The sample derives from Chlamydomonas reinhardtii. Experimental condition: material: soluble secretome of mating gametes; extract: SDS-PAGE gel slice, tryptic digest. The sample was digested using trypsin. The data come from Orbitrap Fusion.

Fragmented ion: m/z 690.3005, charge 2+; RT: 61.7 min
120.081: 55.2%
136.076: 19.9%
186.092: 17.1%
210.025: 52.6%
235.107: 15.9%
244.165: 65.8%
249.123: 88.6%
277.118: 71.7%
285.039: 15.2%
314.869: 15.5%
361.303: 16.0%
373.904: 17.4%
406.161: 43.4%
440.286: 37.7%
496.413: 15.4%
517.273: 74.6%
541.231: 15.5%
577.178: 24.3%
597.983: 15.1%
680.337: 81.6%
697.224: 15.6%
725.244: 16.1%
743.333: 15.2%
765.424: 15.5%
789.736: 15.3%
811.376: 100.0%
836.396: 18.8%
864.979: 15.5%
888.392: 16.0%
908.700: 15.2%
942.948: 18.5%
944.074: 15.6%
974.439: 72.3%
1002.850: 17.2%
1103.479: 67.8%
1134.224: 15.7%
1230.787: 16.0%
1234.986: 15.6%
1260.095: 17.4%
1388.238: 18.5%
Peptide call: FEEYMYGTSPR (secure, 99%)
Formula: C62H86N14O20S
Monoisotopic mass: 1378.5864 Da
Mass error: +0.1 ppm
Cleavages seen: 5 of 10
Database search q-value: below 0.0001
Explained peaks:
120.081: 55.2% <immonium F>
136.076: 19.9% <immonium Y>
186.092: 17.1% <n/a>
210.025: 52.6% <n/a>
235.107: 15.9% <n/a>
244.165: 65.8% <n/a>
249.123: 88.6% <a2>
277.118: 71.7% <b2>
285.039: 15.2% <n/a>
314.869: 15.5% <n/a>
361.303: 16.0% <n/a>
373.904: 17.4% <n/a>
406.161: 43.4% <b3>
440.286: 37.7% <n/a>
496.413: 15.4% <n/a>
517.273: 74.6% <y5>
541.231: 15.5% <n/a>
577.178: 24.3% <n/a>
597.983: 15.1% <n/a>
680.337: 81.6% <y6>
697.224: 15.6% <n/a>
725.244: 16.1% <n/a>
743.333: 15.2% <n/a>
765.424: 15.5% <n/a>
789.736: 15.3% <n/a>
811.376: 100.0% <y7>
836.396: 18.8% <n/a>
864.979: 15.5% <n/a>
888.392: 16.0% <n/a>
908.700: 15.2% <n/a>
942.948: 18.5% <n/a>
944.074: 15.6% <n/a>
974.439: 72.3% <y8>
1002.850: 17.2% <n/a>
1103.479: 67.8% <y9>
1134.224: 15.7% <n/a>
1230.787: 16.0% <n/a>
1234.986: 15.6% <n/a>
1260.095: 17.4% <n/a>
1388.238: 18.5% <n/a>